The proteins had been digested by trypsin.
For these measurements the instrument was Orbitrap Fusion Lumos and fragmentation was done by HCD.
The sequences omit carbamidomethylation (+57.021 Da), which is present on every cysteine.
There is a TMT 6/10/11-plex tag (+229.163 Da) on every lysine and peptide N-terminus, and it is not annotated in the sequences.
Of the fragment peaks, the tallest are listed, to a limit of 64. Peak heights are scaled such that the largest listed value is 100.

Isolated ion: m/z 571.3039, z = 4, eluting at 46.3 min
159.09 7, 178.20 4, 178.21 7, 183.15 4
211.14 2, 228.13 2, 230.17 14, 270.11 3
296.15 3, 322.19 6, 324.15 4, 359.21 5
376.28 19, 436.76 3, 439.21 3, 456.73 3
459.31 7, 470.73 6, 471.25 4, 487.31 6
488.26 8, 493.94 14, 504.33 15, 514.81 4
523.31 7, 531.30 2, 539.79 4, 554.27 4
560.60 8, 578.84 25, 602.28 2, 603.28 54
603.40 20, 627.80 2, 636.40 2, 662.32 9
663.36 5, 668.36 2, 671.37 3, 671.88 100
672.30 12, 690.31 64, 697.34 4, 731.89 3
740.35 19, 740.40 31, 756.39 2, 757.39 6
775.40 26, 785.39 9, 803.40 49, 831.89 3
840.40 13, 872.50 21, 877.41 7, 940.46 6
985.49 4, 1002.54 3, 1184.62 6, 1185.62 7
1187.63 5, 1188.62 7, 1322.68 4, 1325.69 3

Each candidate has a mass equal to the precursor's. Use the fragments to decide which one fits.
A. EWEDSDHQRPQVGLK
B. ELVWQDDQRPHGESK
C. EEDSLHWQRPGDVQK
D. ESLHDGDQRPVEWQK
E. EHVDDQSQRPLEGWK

Candidate C: EEDSLHWQRPGDVQK.

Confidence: 99%
Identified fragments:
ion	m/z
Imm-W	159.09
int(VQ)	228.13
tag ion	230.17
int(PGD)	270.11
int(HW-CO)	296.15
int(HW)	324.15
b1	359.21
y1	376.28
y6^2	436.76
b6^2	470.73
int(WQR)	471.25
y2-NH3	487.31
b2	488.26
y10^3	493.94
y2	504.33
y7^2	514.81
b12^3	560.60
y8^2	578.84
b3	603.28
y3	603.40
b8^2	627.80
a4	662.32
y9-NH3^2	663.36
y9^2	671.88
b4-H2O	672.30
b4	690.31
b9-NH3^2	697.34
y10-NH3^2	731.89
y10^2	740.40
a5	775.40
b5-H2O	785.39
b5	803.40
b12-NH3^2	831.89
b12^2	840.40
y6	872.50
b6	940.46